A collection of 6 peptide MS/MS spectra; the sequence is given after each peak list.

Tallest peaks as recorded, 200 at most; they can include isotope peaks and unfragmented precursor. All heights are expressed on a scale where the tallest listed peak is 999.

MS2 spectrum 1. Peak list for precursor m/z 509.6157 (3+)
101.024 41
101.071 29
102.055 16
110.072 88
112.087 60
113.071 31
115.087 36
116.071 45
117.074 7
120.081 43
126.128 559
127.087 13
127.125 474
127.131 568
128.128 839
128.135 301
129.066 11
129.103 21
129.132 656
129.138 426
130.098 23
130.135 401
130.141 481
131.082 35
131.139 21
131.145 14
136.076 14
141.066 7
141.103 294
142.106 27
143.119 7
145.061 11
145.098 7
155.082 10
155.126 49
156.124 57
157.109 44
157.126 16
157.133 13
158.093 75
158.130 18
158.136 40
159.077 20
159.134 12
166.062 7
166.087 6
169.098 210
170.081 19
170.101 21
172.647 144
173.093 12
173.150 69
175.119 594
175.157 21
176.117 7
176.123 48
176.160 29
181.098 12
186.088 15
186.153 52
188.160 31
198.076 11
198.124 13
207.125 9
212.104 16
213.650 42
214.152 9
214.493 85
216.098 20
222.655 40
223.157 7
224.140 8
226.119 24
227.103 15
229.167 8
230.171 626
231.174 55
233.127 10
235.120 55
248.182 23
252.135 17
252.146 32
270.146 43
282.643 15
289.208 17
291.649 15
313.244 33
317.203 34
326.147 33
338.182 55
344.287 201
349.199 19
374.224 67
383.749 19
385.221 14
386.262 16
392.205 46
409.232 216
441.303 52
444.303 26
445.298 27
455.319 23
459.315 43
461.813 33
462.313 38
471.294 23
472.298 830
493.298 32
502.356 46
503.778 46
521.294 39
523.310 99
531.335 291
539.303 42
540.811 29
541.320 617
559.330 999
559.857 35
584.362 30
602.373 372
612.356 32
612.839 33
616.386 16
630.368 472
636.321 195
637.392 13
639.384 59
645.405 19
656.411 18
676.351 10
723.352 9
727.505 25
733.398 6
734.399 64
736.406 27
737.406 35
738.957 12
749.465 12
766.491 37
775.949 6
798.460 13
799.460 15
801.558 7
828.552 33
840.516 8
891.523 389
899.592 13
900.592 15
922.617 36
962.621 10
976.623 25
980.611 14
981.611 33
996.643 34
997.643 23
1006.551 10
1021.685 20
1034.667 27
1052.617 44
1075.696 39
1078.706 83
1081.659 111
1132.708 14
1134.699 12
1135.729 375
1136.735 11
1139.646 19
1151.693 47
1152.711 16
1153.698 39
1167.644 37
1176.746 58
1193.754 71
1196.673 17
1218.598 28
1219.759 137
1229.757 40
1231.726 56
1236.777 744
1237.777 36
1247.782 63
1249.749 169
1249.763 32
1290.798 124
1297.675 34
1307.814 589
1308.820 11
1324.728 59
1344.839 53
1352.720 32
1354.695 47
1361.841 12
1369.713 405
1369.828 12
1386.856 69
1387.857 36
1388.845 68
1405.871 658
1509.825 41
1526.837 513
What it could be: {"[TMT6plex]-SGFN[Deamidated]SK[TMT6plex]SGQR": "fairly confident, 90%"}
Calculated monoisotopic mass: 1525.8255 Da
Matched intensity: 40%
Bond coverage: 9 of 9
Identified fragments: 175.119 y1+, 891.523 y6+, 1006.551 y7+, 503.778 y7++, 317.203 b1+, 374.224 b2+, 521.294 b3+, 636.321 b4+, 723.352 b5+, 540.811 b6++, 1167.644 b7+, 612.839 b8++, 1352.720 b9+, 157.109 y1-H2O+, 158.093 y1-NH3+, 289.208 a1+, 493.298 a3+, 1139.646 a7+, 1324.728 a9+, 1526.837 parent+, 101.071 imm(Q), 112.087 imm(R-NH3), 120.081 imm(F), 230.171 cleaved tag, 126.128 tag reporter, 127.125 tag reporter, 127.131 tag reporter, 128.128 tag reporter, 128.135 tag reporter, 129.132 tag reporter, 129.138 tag reporter, 130.135 tag reporter, 130.141 tag reporter, 131.139 tag reporter, 131.145 tag reporter, 176.123 y1+ iso1, 231.174 cleaved tag iso1

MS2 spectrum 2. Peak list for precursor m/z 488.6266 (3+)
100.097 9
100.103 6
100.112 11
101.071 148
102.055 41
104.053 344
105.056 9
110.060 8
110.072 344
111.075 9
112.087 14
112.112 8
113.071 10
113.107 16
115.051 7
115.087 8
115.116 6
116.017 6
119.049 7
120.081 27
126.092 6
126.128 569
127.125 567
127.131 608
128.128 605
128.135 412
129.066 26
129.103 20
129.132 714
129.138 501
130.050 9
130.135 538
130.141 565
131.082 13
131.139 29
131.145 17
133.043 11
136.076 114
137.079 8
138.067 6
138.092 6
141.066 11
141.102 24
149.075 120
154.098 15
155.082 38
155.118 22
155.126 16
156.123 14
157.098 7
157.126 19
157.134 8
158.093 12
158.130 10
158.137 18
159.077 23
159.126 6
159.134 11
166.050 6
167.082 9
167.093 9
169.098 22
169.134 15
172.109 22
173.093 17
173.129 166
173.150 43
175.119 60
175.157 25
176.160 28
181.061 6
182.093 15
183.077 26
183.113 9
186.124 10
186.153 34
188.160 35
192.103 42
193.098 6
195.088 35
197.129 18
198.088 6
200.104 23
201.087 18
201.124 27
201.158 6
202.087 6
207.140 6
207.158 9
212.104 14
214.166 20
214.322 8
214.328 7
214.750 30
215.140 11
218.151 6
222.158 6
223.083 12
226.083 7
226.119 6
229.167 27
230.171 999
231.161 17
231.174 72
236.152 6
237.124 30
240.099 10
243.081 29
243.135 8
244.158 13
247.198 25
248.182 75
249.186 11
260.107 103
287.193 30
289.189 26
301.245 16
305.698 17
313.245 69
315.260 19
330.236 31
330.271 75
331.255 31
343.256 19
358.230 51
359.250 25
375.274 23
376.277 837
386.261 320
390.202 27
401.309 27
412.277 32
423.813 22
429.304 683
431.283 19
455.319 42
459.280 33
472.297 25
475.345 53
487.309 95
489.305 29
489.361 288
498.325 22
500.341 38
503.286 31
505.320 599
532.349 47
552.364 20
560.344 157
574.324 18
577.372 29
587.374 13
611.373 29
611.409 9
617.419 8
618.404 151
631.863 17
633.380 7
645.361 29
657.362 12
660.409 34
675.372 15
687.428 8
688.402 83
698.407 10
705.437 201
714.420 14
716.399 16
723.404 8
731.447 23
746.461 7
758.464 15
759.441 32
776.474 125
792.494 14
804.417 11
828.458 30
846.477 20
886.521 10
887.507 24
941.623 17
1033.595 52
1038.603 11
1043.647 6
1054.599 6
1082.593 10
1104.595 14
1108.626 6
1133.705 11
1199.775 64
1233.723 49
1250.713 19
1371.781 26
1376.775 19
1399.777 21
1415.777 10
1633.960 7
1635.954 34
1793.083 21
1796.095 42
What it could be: {"AK[TMT6plex]MQASIEK[TMT6plex]": "confident, 99%"}
Calculated monoisotopic mass: 1462.8583 Da
Matched intensity: 73%
Bond coverage: 7 of 8
Identified fragments: 376.277 y1+, 505.320 y2+, 618.404 y3+, 705.437 y4+, 776.474 y5+, 429.304 b2+, 560.344 b3+, 688.402 b4+, 759.441 b5+, 846.477 b6+, 359.250 y1-NH3+, 487.309 y2-H2O+, 244.158 y2-H2O++, 687.428 y4-H2O+, 758.464 y5-H2O+, 886.521 y6-H2O+, 887.507 y6-NH3+, 412.277 b2-NH3+, 828.458 b6-H2O+, 401.309 a2+, 532.349 a3+, 660.409 a4+, 731.447 a5+, 131.082 int. AS-CO, 141.066 int. AS-H2O, 159.077 int. AS, 172.109 int. QA-CO, 173.129 int. SI-CO, 183.113 int. SI-H2O, 200.104 int. QA, 201.124 int. SI, 215.140 int. IE-CO, 243.135 int. IE, 260.107 int. MQ, 489.305 int. K[TMT6plex]M, 101.071 imm(Q), 102.055 imm(E), 104.053 imm(M), 230.171 cleaved tag, 126.128 tag reporter, 127.125 tag reporter, 127.131 tag reporter, 128.128 tag reporter, 128.135 tag reporter, 129.132 tag reporter, 129.138 tag reporter, 130.135 tag reporter, 130.141 tag reporter, 131.139 tag reporter, 131.145 tag reporter, 105.056 imm(M) iso1, 231.174 cleaved tag iso1

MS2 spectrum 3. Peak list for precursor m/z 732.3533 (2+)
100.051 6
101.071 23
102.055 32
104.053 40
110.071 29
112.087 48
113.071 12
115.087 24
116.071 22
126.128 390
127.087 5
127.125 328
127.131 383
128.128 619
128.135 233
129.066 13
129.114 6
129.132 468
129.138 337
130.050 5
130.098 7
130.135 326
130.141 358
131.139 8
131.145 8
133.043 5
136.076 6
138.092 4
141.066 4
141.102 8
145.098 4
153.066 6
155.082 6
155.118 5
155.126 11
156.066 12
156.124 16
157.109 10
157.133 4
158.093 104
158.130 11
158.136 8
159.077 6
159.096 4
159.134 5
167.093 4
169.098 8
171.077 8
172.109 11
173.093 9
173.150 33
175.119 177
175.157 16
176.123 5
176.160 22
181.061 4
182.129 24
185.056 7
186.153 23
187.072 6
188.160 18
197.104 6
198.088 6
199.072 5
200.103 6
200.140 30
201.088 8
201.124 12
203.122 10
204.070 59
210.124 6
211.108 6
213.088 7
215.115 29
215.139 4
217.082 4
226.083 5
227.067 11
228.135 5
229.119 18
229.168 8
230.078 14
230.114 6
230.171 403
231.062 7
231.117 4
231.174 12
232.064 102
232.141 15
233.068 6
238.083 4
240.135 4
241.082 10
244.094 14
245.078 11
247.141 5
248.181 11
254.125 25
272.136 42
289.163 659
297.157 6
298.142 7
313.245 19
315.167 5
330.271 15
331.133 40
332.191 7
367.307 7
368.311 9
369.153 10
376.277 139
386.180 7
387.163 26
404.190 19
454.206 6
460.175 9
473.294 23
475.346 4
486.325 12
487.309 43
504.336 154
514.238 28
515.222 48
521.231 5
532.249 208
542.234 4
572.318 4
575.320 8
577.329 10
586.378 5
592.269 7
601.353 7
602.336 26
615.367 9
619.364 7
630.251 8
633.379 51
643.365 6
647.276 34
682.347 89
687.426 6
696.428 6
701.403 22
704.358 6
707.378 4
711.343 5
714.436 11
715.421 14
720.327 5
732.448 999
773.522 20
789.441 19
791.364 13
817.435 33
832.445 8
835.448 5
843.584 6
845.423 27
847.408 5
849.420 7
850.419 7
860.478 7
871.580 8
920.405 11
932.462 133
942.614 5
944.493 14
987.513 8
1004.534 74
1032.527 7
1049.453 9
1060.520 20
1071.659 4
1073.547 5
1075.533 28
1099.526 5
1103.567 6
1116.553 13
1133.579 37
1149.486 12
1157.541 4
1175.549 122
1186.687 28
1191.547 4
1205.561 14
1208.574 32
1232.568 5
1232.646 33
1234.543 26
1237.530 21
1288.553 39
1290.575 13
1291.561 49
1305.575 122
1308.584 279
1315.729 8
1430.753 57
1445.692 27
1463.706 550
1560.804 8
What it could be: {"[TMT6plex]-MVEK[Succinyl]DQDGGR": "fairly confident, 90%"}
Calculated monoisotopic mass: 1462.6925 Da
Matched intensity: 63%
Bond coverage: 6 of 9
Identified fragments: 175.119 y1+, 232.141 y2+, 289.163 y3+, 404.190 y4+, 532.249 y5+, 647.276 y6+, 817.435 b4+, 932.462 b5+, 1060.520 b6+, 1175.549 b7+, 1232.568 b8+, 157.109 y1-H2O+, 158.093 y1-NH3+, 215.115 y2-NH3+, 272.136 y3-NH3+, 386.180 y4-H2O+, 387.163 y4-NH3+, 514.238 y5-H2O+, 515.222 y5-NH3+, 630.251 y6-NH3+, 1157.541 b7-H2O+, 789.441 a4+, 1032.527 a6+, 1463.706 parent+, 230.078 int. DGG, 101.071 imm(Q), 102.055 imm(E), 104.053 imm(M), 112.087 imm(R-NH3), 129.114 imm(R), 230.171 cleaved tag, 126.128 tag reporter, 127.125 tag reporter, 127.131 tag reporter, 128.128 tag reporter, 128.135 tag reporter, 129.132 tag reporter, 129.138 tag reporter, 130.135 tag reporter, 130.141 tag reporter, 131.139 tag reporter, 131.145 tag reporter, 176.123 y1+ iso1, 231.174 cleaved tag iso1

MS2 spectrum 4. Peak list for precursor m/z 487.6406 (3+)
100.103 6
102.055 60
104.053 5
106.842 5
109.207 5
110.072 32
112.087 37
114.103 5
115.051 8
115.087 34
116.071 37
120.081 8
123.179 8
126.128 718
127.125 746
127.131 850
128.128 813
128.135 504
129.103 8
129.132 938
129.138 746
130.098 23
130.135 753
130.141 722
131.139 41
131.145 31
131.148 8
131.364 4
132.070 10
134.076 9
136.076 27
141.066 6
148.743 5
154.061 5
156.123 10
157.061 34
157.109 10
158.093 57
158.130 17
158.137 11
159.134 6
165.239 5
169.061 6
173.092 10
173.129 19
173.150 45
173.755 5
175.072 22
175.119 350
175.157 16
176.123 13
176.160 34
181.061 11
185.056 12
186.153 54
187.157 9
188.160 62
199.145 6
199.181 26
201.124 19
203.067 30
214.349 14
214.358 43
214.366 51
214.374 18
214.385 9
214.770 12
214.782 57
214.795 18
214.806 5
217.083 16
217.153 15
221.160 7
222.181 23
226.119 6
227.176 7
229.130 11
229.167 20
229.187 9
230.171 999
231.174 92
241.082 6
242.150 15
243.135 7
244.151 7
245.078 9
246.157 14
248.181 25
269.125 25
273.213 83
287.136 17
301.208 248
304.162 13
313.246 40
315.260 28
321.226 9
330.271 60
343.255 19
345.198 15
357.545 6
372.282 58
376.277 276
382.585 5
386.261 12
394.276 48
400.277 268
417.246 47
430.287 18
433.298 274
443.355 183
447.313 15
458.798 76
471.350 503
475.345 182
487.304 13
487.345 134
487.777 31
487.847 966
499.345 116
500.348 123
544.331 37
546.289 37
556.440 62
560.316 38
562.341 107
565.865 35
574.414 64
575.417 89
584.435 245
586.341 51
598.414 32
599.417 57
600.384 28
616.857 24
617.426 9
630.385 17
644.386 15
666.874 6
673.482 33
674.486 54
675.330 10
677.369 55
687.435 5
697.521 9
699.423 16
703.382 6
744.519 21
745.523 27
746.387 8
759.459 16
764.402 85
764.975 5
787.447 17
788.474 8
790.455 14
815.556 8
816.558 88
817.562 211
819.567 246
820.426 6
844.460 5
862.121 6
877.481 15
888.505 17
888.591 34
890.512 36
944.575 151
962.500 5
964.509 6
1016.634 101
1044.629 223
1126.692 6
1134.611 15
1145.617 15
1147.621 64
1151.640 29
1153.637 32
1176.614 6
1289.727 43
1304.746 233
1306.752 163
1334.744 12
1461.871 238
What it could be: {"K[TMT6plex]IILSDEGK[TMT6plex]": "fairly confident, 95%"}
Calculated monoisotopic mass: 1459.9016 Da
Matched intensity: 59%
Bond coverage: 7 of 8
Identified fragments: 376.277 y1+, 433.298 y2+, 217.153 y2++, 562.341 y3+, 677.369 y4+, 764.402 y5+, 877.481 y6+, 471.350 b2+, 584.435 b3+, 697.521 b4+, 544.331 y3-H2O+, 746.387 y5-H2O+, 227.176 b2-H2O++, 330.271 a1+, 443.355 a2+, 556.440 a3+, 102.055 imm(E), 230.171 cleaved tag, 126.128 tag reporter, 127.125 tag reporter, 127.131 tag reporter, 128.128 tag reporter, 128.135 tag reporter, 129.132 tag reporter, 129.138 tag reporter, 130.135 tag reporter, 130.141 tag reporter, 131.139 tag reporter, 131.145 tag reporter, 131.148 tag reporter, 231.174 cleaved tag iso1

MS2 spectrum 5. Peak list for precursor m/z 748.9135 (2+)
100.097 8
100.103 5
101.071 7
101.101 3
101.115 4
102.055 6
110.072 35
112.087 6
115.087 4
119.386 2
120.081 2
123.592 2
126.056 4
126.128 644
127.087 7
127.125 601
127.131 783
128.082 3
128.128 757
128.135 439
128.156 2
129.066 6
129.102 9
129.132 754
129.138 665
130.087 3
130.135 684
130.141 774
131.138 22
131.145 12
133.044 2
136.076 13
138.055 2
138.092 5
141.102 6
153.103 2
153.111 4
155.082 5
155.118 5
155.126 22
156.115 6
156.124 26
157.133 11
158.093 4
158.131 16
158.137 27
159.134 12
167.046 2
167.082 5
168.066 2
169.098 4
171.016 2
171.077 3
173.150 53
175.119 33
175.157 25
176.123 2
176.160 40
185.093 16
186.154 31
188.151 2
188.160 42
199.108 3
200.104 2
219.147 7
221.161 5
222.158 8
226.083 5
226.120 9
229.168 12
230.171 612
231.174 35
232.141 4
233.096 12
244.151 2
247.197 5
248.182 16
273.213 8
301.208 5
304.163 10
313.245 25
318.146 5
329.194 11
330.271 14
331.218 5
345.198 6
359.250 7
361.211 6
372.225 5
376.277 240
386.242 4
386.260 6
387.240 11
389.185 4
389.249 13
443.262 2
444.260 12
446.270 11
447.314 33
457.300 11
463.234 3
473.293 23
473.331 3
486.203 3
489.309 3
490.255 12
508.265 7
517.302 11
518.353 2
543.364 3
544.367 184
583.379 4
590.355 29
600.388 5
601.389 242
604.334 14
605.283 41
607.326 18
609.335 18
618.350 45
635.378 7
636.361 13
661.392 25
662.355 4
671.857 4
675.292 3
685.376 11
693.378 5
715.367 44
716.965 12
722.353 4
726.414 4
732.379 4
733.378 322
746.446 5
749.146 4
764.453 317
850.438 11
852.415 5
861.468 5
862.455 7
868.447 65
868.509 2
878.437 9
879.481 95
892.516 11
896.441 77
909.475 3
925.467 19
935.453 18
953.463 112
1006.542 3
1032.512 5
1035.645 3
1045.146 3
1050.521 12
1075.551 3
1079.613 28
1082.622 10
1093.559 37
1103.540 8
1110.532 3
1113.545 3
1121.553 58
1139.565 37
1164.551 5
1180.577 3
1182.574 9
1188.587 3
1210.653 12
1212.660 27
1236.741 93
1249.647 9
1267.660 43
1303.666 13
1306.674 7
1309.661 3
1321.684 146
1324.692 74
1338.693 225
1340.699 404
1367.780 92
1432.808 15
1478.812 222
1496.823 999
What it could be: {"EMK[TMT6plex]DYGPAK[TMT6plex]": "confident, 99%"}
Calculated monoisotopic mass: 1495.8110 Da
Matched intensity: 81%
Bond coverage: 8 of 8
Identified fragments: 376.277 y1+, 447.314 y2+, 544.367 y3+, 601.389 y4+, 764.453 y5+, 879.481 y6+, 1236.741 y7+, 1367.780 y8+, 618.350 b3+, 733.378 b4+, 896.441 b5+, 953.463 b6+, 1050.521 b7+, 1121.553 b8+, 359.250 y1-NH3+, 583.379 y4-H2O+, 861.468 y6-H2O+, 862.455 y6-NH3+, 715.367 b4-H2O+, 878.437 b5-H2O+, 935.453 b6-H2O+, 1032.512 b7-H2O+, 1103.540 b8-H2O+, 102.055 a1+, 233.096 a2+, 590.355 a3+, 868.447 a5+, 925.467 a6+, 1093.559 a8+, 1496.823 parent+, 226.120 int. GPA, 318.146 int. YGP, 389.185 int. YGPA, 604.334 int. MK[TMT6plex]D, 636.361 int. K[TMT6plex]DY, 693.378 int. K[TMT6plex]DYG, 136.076 imm(Y), 230.171 cleaved tag, 126.128 tag reporter, 127.125 tag reporter, 127.131 tag reporter, 128.128 tag reporter, 128.135 tag reporter, 129.132 tag reporter, 129.138 tag reporter, 130.135 tag reporter, 130.141 tag reporter, 131.138 tag reporter, 131.145 tag reporter, 231.174 cleaved tag iso1

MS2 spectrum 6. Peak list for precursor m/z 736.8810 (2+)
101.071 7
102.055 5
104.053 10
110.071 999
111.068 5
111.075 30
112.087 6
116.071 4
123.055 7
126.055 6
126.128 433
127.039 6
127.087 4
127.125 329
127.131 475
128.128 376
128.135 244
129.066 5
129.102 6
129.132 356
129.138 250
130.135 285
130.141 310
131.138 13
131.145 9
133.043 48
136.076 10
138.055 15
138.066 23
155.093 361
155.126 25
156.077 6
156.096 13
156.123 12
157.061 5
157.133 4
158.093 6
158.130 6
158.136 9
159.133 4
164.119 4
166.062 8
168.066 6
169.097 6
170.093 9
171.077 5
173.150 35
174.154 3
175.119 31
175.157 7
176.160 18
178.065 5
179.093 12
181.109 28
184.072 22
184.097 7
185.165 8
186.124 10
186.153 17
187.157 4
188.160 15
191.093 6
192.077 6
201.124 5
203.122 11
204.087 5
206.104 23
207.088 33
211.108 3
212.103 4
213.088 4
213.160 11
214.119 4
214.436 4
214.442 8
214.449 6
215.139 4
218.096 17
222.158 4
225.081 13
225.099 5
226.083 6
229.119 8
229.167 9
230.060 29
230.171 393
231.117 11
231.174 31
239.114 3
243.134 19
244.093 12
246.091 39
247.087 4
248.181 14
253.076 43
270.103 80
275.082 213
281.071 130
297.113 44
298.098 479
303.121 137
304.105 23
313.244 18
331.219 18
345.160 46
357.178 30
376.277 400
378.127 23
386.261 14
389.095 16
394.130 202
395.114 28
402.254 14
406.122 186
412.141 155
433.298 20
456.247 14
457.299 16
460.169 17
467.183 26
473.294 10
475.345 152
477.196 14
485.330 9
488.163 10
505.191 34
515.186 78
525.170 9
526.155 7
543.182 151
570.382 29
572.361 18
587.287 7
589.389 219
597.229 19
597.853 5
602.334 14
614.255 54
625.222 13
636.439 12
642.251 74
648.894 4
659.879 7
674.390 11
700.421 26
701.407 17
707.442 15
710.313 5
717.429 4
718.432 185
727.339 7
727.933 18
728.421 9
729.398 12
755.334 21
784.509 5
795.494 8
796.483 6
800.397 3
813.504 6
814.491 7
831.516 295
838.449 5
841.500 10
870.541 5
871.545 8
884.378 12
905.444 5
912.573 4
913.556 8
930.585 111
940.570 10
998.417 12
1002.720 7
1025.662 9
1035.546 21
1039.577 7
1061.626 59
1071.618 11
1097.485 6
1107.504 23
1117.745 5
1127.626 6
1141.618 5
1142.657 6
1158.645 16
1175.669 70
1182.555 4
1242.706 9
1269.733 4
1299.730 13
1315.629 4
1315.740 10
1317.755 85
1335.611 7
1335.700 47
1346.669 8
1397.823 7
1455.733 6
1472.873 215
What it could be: {"HC[Carbamidomethyl]NMVLENVK[TMT6plex]": "confident, 99%"}
Calculated monoisotopic mass: 1471.7478 Da
Matched intensity: 78%
Bond coverage: 9 of 9
Identified fragments: 376.277 y1+, 475.345 y2+, 589.389 y3+, 718.432 y4+, 831.516 y5+, 930.585 y6+, 1061.626 y7+, 1175.669 y8+, 1335.700 y9+, 298.098 b2+, 412.141 b3+, 543.182 b4+, 642.251 b5+, 755.334 b6+, 884.378 b7+, 998.417 b8+, 1097.485 b9+, 572.361 y3-NH3+, 700.421 y4-H2O+, 701.407 y4-NH3+, 813.504 y5-H2O+, 814.491 y5-NH3+, 912.573 y6-H2O+, 913.556 y6-NH3+, 1158.645 y8-NH3+, 394.130 b3-H2O+, 395.114 b3-NH3+, 525.170 b4-H2O+, 526.155 b4-NH3+, 625.222 b5-NH3+, 270.103 a2+, 515.186 a4+, 614.255 a5+, 727.339 a6+, 185.165 int. VL-CO, 186.124 int. NV-CO, 203.122 int. MV-CO, 213.160 int. VL, 214.119 int. NV, 215.139 int. LE-CO, 218.096 int. NM-CO, 226.083 int. EN-H2O, 231.117 int. MV, 243.134 int. LE, 244.093 int. EN, 246.091 int. NM, 247.087 int. C[Carbamidomethyl]N-CO, 275.082 int. C[Carbamidomethyl]N, 345.160 int. NMV, 357.178 int. LEN, 406.122 int. C[Carbamidomethyl]NM, 456.247 int. VLEN, 505.191 int. C[Carbamidomethyl]NMV, 102.055 imm(E), 104.053 imm(M), 110.071 imm(H), 133.043 imm(C(cam)), 230.171 cleaved tag, 126.128 tag reporter, 127.125 tag reporter, 127.131 tag reporter, 128.128 tag reporter, 128.135 tag reporter, 129.132 tag reporter, 129.138 tag reporter, 130.135 tag reporter, 130.141 tag reporter, 131.138 tag reporter, 131.145 tag reporter, 111.075 imm(H) iso1, 231.174 cleaved tag iso1

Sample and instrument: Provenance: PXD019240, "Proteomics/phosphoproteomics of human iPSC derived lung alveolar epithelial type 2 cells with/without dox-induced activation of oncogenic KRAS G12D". The sample derives from Homo sapiens. Proteolytic enzyme: trypsin. The measurements were made on Q Exactive HF-X. Fragment m/z values are singly charged equivalents where a charge could be assigned, and as recorded otherwise.